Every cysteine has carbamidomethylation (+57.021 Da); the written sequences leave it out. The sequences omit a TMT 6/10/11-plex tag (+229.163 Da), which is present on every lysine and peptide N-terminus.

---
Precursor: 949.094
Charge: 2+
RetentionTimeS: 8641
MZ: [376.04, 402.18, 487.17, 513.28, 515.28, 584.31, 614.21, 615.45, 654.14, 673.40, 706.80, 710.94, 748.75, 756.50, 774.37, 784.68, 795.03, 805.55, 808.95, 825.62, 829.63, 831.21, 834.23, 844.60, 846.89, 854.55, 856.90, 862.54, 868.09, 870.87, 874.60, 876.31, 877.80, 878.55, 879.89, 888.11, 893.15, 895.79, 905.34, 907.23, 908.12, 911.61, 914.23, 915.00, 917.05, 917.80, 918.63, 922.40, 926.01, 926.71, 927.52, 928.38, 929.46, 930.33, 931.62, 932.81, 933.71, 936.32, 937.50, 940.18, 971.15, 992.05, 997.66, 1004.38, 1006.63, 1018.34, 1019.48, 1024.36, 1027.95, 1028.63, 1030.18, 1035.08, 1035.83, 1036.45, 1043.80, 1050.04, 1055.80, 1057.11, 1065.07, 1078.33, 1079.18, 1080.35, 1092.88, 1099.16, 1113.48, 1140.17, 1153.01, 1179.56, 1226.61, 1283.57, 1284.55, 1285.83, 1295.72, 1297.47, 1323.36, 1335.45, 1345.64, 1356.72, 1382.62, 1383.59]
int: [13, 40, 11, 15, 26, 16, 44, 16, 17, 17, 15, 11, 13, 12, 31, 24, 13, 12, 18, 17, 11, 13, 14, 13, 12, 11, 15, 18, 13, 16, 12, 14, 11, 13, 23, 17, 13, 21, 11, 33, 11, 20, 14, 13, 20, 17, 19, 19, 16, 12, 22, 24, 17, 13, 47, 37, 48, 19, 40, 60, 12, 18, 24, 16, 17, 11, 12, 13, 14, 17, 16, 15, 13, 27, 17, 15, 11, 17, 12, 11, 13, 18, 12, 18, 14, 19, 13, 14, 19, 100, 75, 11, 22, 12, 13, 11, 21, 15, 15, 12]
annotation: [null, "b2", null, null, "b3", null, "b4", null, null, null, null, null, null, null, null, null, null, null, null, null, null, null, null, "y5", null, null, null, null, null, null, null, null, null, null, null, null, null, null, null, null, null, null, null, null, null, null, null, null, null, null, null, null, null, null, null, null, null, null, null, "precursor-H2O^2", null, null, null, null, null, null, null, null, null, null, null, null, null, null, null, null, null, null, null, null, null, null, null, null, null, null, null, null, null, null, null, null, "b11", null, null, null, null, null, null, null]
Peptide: GDLVPSGVVLELLK [95%]
Molecular formula: C82[13C]8H155N17[15N]2O24 | Share of listed intensity explained: 11% | Cleavages seen: 5 of 13 | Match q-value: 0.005 | Protein match: Adenylate kinase isoenzyme 5 (Ak5, Q920P5) | Position in protein: 432-445 | Protein's organism: Mus musculus | Precursor neutral mass: 1896.173 Da | Order not shown by the fragments: G1-D2, P5-V9, L10-E11, L12-K14

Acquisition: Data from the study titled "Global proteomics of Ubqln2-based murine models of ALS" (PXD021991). The study covers Homo sapiens and Mus musculus. Sample details: material: hippocampus; tmt channels: Ubqln2 knockout and wild type littermates mixed; method: TMT10-plex SPS-MS3, Orbitrap Fusion; fraction: 2. Peptides were produced with trypsin as the protease. How were the ions fragmented? By CID. Fragment m/z values are accurate only to about 0.5.